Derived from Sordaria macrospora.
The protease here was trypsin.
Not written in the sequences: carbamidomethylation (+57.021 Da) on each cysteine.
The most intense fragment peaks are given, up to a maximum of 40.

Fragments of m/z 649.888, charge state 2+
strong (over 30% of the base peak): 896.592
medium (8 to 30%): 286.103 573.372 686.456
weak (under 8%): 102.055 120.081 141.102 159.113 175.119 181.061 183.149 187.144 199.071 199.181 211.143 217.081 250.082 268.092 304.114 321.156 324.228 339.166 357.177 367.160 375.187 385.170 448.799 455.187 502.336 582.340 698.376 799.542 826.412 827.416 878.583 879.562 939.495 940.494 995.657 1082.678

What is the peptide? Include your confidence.
ESSVPLLATLLR - very high

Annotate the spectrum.
* 175.119 = y1
* 502.336 = y4
* 573.372 = y5
* 686.456 = y6
* 799.542 = y7
* 896.592 = y8
* 448.799 = y8(2+)
* 995.657 = y9
* 217.081 = b2
* 304.114 = b3
* 878.583 = y8-H2O
* 879.562 = y8-NH3
* 199.071 = b2-H2O
* 286.103 = b3-H2O
* 385.170 = b4-H2O
* 102.055 = a1
* 183.149 = internal PL-CO
* 211.143 = internal PL
* 324.228 = internal PLL